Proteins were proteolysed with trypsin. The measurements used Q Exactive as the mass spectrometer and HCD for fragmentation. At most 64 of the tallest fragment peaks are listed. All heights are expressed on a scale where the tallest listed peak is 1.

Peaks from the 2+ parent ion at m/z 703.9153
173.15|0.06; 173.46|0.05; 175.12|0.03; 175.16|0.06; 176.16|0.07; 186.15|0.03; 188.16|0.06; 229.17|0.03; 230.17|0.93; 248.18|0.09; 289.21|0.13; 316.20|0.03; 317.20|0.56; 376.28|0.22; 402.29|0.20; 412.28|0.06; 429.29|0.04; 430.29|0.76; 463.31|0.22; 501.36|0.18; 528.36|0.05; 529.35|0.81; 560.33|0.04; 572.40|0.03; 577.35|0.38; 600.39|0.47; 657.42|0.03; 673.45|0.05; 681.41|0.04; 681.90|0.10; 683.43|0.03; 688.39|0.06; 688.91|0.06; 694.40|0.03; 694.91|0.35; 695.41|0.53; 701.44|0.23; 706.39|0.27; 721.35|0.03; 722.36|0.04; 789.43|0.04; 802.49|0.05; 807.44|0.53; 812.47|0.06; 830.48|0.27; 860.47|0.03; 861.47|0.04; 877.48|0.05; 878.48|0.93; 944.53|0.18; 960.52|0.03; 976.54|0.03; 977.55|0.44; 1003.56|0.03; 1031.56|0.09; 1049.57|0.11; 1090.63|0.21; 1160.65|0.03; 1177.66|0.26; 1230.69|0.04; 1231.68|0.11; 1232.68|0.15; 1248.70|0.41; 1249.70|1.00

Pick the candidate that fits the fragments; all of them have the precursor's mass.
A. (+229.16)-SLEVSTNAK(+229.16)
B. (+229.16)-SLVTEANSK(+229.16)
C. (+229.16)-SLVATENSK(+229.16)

(+229.16)-SLVATENSK(+229.16) (C).

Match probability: 99%
Fragment annotation: [(230.17, "whole tag"), (289.21, "a(1)"), (317.20, "b(1)"), (376.28, "y(1)"), (402.29, "a(2)"), (412.28, "b(2)-18"), (430.29, "b(2)"), (463.31, "y(2)"), (501.36, "a(3)"), (529.35, "b(3)"), (560.33, "y(3)-17"), (572.40, "a(4)"), (577.35, "y(3)"), (600.39, "b(4)"), (673.45, "a(5)"), (683.43, "b(5)-18"), (694.91, "prec-18^2"), (695.41, "prec-17^2"), (701.44, "b(5)"), (706.39, "y(4)"), (789.43, "y(5)-18"), (802.49, "a(6)"), (807.44, "y(5)"), (812.47, "b(6)-18"), (830.48, "b(6)"), (860.47, "y(6)-18"), (878.48, "y(6)"), (944.53, "b(7)"), (960.52, "y(7)-17"), (977.55, "y(7)"), (1003.56, "a(8)"), (1031.56, "b(8)"), (1090.63, "y(8)")]